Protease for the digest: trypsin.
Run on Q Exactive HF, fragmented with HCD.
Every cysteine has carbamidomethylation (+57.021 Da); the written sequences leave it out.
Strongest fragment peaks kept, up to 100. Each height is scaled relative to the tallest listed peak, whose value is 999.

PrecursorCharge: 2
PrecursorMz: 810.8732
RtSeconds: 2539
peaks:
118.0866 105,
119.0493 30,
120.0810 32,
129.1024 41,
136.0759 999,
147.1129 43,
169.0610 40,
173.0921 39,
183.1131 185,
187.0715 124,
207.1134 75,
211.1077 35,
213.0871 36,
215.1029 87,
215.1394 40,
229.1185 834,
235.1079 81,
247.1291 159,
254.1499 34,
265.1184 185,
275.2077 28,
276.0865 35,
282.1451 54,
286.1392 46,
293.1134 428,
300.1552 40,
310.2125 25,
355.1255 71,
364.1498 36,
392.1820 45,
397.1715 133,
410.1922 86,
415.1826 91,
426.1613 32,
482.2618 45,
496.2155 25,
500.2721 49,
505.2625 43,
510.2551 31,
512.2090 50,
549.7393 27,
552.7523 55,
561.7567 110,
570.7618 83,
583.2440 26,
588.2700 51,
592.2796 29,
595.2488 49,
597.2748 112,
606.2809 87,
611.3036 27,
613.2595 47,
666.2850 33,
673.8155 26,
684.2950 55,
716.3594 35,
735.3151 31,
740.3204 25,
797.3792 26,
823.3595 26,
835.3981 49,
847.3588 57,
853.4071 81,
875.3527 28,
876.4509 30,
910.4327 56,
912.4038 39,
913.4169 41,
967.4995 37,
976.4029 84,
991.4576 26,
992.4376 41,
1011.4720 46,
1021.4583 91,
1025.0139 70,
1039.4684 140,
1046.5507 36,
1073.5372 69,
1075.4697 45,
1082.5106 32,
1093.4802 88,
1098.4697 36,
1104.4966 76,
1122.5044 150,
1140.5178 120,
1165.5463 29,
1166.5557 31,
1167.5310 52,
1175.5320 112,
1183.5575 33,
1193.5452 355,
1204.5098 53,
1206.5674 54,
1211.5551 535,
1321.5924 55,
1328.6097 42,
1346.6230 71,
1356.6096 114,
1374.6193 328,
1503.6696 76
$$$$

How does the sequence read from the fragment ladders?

The precursor ion (m/z 810.8732, charge 2+) has a neutral mass of 1619.732 Da.

Starting from water plus a proton (19.018), the y series reads from the C-terminus:
y1 118.0866: +99.0688 = V
y2 247.1291: +129.0425 = E
y3 410.1922: +163.0631 = Y
y ion 992.4376: +582.2454 = a stretch that the mass alone does not identify
y ion 1093.4802: +101.0426 = T
y ion 1206.5674: +113.0872 = L/I
y ion 1321.5924: +115.0250 = D
Delta mass, final y ion to intact peptide (MH+): 299.15 = a gap, perhaps L/I + W

From a start of one proton (1.007), the b ions read from the N-terminal end:
b ion 187.0715: +186.0642 = a gap, perhaps W, or A + D, or E + G
b ion 300.1552: +113.0837 = L/I
b ion 415.1826: +115.0274 = D
b ion 853.4071: +438.2245 = a stretch that the mass alone does not identify
b ion 910.4327: +57.0256 = G
b ion 1039.4684: +129.0357 = E
b ion 1140.5178: +101.0494 = T
b ion 1211.5551: +71.0373 = A
b ion 1374.6193: +163.0642 = Y
b ion 1503.6696: +129.0503 = E
Delta mass, final b ion to full peptide (MH+ minus water): 99.06 = V

Joining the ladders at b 853.4071 and y 992.4376: 224.10 = a gap, perhaps H + S

The steps fix <186.0642>LDLT<224.10>GETAYEV, where a mass stands for residues that they leave open. L stands for leucine or isoleucine, which have the same mass.

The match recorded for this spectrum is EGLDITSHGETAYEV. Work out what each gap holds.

The gap of 186.0642 is EG, calculated 186.064.
The gap of 224.10 is SH, calculated 224.091.
The whole peptide comes to 1619.731 Da, against 1619.732 measured.

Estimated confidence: 99%
Fragment matches:
118.09  y1
136.08  immonium Y
169.06  b2-H2O
173.09  int(TA)
187.07  b2
207.11  int(AY-CO)
215.14  int(IT)
229.12  y2-H2O
235.11  int(AY)
247.13  y2
265.12  int(YE-CO)
282.15  b3-H2O
286.14  int(GLD)
293.11  int(YE)
300.16  b3
364.15  int(AYE)
392.18  y3-H2O
397.17  b4-H2O
410.19  y3
415.18  b4
510.26  b5-H2O
561.76  b11-H2O^2
570.76  b11^2
597.27  b12-H2O^2
606.28  b12^2
611.30  b6-H2O
835.40  b8-H2O
853.41  b8
910.43  b9
992.44  y9
1011.47  a10
1021.46  b10-H2O
1039.47  b10
1075.47  y10-H2O
1093.48  y10
1122.50  b11-H2O
1140.52  b11
1183.56  a12
1193.55  b12-H2O
1206.57  y11
1211.56  b12
1321.59  y12
1346.62  a13
1356.61  b13-H2O
1374.62  b13
1503.67  b14